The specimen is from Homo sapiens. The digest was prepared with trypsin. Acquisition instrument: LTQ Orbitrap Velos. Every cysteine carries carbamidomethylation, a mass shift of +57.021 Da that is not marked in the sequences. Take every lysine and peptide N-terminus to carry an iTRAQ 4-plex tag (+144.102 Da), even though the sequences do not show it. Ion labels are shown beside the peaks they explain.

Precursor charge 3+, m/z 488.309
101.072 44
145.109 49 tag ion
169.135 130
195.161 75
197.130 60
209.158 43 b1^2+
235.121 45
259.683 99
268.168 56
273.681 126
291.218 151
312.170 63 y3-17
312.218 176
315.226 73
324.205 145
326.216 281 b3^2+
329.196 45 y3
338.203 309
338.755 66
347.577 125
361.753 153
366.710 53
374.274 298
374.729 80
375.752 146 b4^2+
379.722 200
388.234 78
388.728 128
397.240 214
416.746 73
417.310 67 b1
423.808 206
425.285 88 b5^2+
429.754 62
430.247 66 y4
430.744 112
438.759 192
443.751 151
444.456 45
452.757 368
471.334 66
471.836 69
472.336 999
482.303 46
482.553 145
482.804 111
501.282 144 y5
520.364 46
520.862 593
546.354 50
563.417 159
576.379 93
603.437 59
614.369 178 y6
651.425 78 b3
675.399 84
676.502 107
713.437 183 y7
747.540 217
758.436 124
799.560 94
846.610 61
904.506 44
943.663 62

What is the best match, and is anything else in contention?
KPHVVIATPGR
Confidence: 0.99

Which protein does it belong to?
Probable ATP-dependent RNA helicase DDX49 (DDX49, Q9Y6V7), residues 120 to 130.

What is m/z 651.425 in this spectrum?
The annotation at m/z 651.425 is b3, which stands for the first 3 residues (KPH), charge 1+.

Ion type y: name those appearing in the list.
y3, y4, y5, y6 and y7.

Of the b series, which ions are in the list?
b1, b3, b4 and b5.